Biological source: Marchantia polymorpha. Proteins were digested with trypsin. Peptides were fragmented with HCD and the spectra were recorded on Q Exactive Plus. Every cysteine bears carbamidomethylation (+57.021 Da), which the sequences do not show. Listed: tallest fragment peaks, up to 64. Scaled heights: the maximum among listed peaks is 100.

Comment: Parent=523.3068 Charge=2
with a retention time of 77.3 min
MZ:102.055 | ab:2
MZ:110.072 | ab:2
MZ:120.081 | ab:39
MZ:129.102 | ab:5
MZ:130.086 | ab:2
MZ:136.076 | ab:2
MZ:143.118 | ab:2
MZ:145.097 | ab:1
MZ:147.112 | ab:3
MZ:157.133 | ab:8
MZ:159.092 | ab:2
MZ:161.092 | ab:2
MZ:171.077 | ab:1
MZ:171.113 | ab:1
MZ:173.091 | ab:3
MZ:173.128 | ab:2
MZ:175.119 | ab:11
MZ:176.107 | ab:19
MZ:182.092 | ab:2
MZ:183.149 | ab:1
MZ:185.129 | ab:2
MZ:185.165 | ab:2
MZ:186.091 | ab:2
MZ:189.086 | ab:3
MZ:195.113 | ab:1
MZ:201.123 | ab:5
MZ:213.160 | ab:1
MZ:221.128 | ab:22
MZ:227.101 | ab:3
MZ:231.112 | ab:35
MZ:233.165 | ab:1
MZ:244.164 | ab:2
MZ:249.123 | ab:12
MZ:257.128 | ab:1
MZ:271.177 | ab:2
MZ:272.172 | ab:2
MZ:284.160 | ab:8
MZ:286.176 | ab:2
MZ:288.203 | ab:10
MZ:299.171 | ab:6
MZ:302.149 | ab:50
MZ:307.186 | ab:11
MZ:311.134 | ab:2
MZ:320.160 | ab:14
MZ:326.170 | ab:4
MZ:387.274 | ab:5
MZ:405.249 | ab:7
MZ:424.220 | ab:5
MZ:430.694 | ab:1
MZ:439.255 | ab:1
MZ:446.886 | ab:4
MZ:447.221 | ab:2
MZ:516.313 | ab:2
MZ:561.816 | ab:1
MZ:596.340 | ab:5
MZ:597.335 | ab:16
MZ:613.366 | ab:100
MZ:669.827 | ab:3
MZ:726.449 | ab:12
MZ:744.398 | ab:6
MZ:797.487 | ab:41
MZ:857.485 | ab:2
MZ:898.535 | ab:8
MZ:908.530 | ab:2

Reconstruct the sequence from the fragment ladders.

The uncharged mass of the precursor at m/z 523.3068 (2+) is 1044.599 Da.

y series, reading in from the C-terminus, initial value water plus a proton (19.018):
y1 175.119: +156.101 = R
y2 288.203: +113.084 = L/I
y3 387.274: +99.071 = V
y4 516.313: +129.039 = E
y5 613.366: +97.053 = P
y6 726.449: +113.083 = L/I
y7 797.487: +71.038 = A
y8 898.535: +101.048 = T
MH+ minus the last y ion: 147.07 = F

b ions in order from the N-terminus, measured from a proton (1.007):
b2 249.123: +248.116 = tentatively F + T, order unknown
b3 320.160: +71.037 = A

FTAIPEVLR is the matched peptide, and its calculated mass is 1044.597 Da. The mass differences alone cannot distinguish L from I.

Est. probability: 0.99
Ions assigned: 102.055 immonium E, 120.081 immonium F, 145.097 int TA-CO, 157.133 int AI-CO, 173.091 int TA, 175.119 y1, 185.129 int AI, 185.165 int VL-CO, 213.160 int VL, 221.128 a2, 227.101 int PE, 231.112 b2-H2O, 249.123 b2, 271.177 y2-NH3, 286.176 int TAI, 288.203 y2, 302.149 b3-H2O, 307.186 y5++, 320.160 b3, 326.170 int PEV, 387.274 y3, 439.255 int IPEV, 516.313 y4, 596.340 y5-NH3, 613.366 y5, 726.449 y6, 797.487 y7, 898.535 y8